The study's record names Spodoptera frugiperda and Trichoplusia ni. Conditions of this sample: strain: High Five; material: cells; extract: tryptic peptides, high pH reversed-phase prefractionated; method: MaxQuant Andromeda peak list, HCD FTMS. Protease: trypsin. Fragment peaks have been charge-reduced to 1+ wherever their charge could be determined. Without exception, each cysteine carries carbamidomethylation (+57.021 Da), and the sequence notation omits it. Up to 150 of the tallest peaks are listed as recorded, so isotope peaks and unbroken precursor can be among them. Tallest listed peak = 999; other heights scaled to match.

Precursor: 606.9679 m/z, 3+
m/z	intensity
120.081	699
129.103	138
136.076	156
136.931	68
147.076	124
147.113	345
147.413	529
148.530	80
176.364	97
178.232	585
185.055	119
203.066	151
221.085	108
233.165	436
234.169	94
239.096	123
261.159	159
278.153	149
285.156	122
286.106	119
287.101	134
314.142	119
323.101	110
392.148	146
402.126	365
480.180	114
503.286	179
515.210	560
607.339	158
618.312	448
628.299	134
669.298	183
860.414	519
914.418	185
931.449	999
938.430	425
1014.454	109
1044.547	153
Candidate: DDGNLIFIANQDENIK
Confidence: confident
Could also be: none close
Modifications: none | Molecular formula: C78H123N21O29 | Calculated mass: 1817.8796 Da | Matched intensity: 62% | Measured neutral mass: 1817.882 Da | Order taken from the database: D1-N4, N10-Q11, E13-I15
Fragment assignments:
- y8, 931.449
- immonium F, 120.081
- b5, 515.210
- y7, 860.414
- y5, 618.312
- int. IF-CO, 233.165
- b4, 402.126
- y1, 147.113
- y8-NH3, 914.418
- y4, 503.286
- int. IF, 261.159
- y9, 1044.547
- a2, 203.066
- y1-H2O, 129.103
- int. DGN, 287.101
- b6, 628.299
- int. GNL, 285.156
- int. IF-CO 13C, 234.169